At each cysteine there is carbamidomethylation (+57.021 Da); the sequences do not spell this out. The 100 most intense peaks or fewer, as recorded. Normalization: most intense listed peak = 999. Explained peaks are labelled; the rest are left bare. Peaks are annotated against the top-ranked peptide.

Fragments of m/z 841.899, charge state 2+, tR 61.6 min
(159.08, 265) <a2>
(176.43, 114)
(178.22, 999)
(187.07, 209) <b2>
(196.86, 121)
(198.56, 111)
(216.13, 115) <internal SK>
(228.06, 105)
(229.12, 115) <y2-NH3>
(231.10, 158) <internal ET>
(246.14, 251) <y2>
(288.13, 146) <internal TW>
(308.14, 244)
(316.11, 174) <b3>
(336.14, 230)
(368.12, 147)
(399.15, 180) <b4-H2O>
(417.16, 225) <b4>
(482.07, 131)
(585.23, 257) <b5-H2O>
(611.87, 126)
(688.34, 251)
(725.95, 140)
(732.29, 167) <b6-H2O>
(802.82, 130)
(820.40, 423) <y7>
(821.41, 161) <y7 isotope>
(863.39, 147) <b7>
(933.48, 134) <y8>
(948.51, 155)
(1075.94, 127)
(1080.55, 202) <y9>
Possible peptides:
1. DAETWFLSKTEELN, 99%
Chemical formula: C75H111N17O27
Matched intensity: 52%
Source protein: Keratin, type I cytoskeletal 16 (KRT16, P08779)
Protein positions: 303-316
Organism: Homo sapiens
Measured neutral mass: 1681.783 Da
Order taken from the database: D1-A2, S8-E12, L13-N14

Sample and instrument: Sample origin: Mycolicibacterium smegmatis. Recorded for this sample: material: cells; genotype: CarD-FLAG; treatment: anhydrotetracycline induction; dose: 1 ng/mL anhydrotetracycline; time: exponential phase (6 h); medium: Middlebrook 7H9 with 0.2% glycerol and 0.05% Tween 80; extract: anti-FLAG immunoprecipitation eluate. The proteins had been digested by trypsin. Instrument: Orbitrap Fusion Lumos (fragmentation by HCD).